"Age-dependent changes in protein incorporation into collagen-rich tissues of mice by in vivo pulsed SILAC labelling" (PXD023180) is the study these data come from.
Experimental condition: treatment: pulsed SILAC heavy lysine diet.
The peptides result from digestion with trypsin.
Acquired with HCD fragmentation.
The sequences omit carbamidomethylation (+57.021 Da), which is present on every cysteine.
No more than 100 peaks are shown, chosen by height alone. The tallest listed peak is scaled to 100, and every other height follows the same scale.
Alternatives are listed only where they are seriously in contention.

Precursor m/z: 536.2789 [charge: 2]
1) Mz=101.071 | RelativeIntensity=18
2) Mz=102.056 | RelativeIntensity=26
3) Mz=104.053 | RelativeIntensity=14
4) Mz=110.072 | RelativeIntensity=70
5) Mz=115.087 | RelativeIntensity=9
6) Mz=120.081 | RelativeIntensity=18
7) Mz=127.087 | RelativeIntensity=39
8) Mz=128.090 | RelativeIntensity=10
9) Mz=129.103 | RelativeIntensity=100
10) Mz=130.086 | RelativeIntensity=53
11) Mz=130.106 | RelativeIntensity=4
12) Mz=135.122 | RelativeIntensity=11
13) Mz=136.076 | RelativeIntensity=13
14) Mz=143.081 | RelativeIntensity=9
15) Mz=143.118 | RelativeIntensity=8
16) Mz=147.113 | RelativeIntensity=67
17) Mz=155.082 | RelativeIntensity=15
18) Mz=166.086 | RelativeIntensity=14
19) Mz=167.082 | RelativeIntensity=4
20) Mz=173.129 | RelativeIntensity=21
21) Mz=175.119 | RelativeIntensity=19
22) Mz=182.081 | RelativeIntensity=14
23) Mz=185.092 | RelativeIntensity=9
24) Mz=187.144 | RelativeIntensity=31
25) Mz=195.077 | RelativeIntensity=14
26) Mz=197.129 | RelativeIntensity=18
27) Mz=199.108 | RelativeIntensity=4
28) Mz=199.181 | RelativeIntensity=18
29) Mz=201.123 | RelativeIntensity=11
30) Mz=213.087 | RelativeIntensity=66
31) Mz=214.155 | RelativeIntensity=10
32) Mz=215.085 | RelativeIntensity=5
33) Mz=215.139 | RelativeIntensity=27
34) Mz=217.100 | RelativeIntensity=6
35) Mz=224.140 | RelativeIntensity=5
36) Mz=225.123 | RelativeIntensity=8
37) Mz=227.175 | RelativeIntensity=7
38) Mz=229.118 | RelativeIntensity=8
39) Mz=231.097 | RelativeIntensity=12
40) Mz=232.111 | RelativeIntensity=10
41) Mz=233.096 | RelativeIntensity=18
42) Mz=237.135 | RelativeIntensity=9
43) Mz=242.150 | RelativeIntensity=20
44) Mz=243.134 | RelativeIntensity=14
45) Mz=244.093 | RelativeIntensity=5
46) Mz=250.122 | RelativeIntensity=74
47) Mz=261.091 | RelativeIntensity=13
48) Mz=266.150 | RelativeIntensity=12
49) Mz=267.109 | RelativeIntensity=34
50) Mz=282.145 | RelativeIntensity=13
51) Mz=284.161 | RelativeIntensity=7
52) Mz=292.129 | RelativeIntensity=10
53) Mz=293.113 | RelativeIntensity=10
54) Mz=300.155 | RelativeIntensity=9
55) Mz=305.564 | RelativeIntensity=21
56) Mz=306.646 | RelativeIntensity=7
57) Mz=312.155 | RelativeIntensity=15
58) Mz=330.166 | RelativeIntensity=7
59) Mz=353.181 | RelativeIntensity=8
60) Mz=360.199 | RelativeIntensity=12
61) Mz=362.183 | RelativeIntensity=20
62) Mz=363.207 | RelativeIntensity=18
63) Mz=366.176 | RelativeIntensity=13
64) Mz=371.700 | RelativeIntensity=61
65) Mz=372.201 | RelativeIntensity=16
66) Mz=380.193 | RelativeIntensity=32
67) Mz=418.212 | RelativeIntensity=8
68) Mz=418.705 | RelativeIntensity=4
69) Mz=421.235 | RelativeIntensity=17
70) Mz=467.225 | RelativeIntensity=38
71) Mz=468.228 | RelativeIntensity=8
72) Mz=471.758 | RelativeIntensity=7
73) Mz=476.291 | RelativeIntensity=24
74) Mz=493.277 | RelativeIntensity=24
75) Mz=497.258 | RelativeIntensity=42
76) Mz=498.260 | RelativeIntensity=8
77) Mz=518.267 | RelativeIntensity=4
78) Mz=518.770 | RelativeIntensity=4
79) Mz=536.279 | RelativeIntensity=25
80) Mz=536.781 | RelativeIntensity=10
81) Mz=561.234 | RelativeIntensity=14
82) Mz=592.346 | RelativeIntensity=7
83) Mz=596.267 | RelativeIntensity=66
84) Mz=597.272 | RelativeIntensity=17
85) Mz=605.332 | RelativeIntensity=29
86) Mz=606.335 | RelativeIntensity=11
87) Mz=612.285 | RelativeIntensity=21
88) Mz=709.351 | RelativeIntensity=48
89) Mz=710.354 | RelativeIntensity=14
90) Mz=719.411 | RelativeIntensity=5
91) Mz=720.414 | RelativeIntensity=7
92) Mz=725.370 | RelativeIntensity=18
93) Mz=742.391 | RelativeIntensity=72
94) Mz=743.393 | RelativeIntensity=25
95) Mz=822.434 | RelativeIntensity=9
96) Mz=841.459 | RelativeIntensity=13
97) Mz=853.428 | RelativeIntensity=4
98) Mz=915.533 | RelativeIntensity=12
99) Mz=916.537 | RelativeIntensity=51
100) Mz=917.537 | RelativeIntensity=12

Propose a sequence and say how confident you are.
ETVFKEYR [very likely, 95%]

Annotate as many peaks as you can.
mz,ion
175.119,y1 +R
467.225,y3 +EY
742.391,y5 +FK
371.700,y5 2+
841.459,y6 +V
421.235,y6 2+
471.758,y7 2+ +T
231.097,b2 +ET
330.166,b3 +V
605.332,b5 +FK
725.370,y5-NH3
213.087,b2-H2O
312.155,b3-H2O
102.056,a1
536.279,parent 2+
476.291,int. TVFK
120.081,imm. F
136.076,imm. Y
372.201,y5 2+ 13C
468.228,y3 13C
536.781,parent 2+ 13C
606.335,b5 13C
743.393,y5 13C

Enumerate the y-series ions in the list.
y1, y3, y5, y6 and y7.

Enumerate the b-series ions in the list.
b2, b3 and b5.

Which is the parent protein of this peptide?
Nexilin (Nexn, Q7TPW1), residues 230 to 237.

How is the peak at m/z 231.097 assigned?
m/z 231.097 corresponds to b2, i.e. the first 2 residues (ET), charge 1+.